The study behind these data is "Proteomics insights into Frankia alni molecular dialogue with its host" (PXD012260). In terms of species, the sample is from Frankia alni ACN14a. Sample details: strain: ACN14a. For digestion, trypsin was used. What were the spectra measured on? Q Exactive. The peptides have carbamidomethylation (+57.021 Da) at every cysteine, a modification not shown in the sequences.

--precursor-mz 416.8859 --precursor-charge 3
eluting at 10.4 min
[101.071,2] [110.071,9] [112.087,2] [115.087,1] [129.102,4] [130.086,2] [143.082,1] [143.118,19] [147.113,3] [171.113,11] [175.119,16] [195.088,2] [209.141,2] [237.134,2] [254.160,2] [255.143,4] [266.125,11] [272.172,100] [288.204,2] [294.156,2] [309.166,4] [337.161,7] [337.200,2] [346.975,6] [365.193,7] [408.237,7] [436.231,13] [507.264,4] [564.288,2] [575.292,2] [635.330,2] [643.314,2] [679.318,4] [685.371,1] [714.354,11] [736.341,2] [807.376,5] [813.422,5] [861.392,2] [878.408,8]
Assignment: VAAGHVAQQDPR
Conf.: firm
Calculated monoisotopic mass: 1247.6371 Da
Bond coverage: 7 of 11
From protein: non-specific serine/threonine protein kinase (FRAAL5081, Q0RFM1)
Species: Frankia alni
Peak identities:
[101.071,2] [Q immonium] [110.071,9] [H immonium] [112.087,2] [R-NH3 immonium] [115.087,1] [internal-AA-CO] [129.102,4] [n/a] [130.086,2] [n/a] [143.082,1] [internal-AA] [143.118,19] [a2+] [147.113,3] [n/a] [171.113,11] [b2+] [175.119,16] [y1+] [195.088,2] [internal-GH] [209.141,2] [internal-HV-CO] [237.134,2] [internal-HV] [254.160,2] [y2-H2O+] [255.143,4] [y2-NH3+] [266.125,11] [internal-AGH] [272.172,100] [y2+] [288.204,2] [n/a] [294.156,2] [internal-GHV] [309.166,4] [n/a] [337.161,7] [internal-AAGH] [337.200,2] [n/a] [346.975,6] [n/a] [365.193,7] [internal-AGHV] [408.237,7] [a5+] [436.231,13] [b5+] [507.264,4] [n/a] [564.288,2] [n/a] [575.292,2] [y11++] [635.330,2] [n/a] [643.314,2] [y5+] [679.318,4] [n/a] [685.371,1] [n/a] [714.354,11] [y6+] [736.341,2] [n/a] [807.376,5] [n/a] [813.422,5] [y7+] [861.392,2] [n/a] [878.408,8] [n/a]